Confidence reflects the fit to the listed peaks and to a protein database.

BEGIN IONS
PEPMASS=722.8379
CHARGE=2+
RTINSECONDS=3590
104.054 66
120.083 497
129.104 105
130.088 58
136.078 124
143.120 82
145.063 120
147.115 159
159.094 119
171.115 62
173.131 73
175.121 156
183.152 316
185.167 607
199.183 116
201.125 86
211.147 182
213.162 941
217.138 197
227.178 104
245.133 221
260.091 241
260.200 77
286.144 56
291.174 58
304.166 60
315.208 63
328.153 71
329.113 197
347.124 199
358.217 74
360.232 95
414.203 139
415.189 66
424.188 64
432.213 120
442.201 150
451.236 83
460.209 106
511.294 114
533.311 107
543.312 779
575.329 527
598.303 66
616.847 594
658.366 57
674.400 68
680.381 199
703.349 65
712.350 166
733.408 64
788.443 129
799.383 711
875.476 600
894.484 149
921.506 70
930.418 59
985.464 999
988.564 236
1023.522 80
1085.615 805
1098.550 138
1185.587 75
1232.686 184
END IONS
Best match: SGDSLWSNFFER (99%)
PTMs: none
Monoisotopic mass: 1443.6419 Da
Explained intensity: 31%
Cleavages seen: 10 of 11
Protein's organism: Carnobacterium maltaromaticum
Neutral mass: 1443.661 Da
Peaks accounted for: 120.083 (immonium F), 145.063 (b2), 159.094 (immonium W), 175.121 (y1), 260.091 (b3), 304.166 (y2), 329.113 (b4-H2O), 347.124 (b4), 432.213 (a5), 442.201 (b5-H2O), 451.236 (y3), 460.209 (b5), 598.303 (y4), 712.350 (y5), 799.383 (y6), 985.464 (y7), 1098.550 (y8), 1185.587 (y9)

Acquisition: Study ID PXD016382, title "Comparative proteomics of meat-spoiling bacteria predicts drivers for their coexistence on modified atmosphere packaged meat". Experimental condition: material: bacterial cells; medium: meat simulation medium; time: exponential growth phase. Digestion of the proteins employed trypsin. Peptides were fragmented with HCD and the spectra were recorded on Q Exactive HF-X.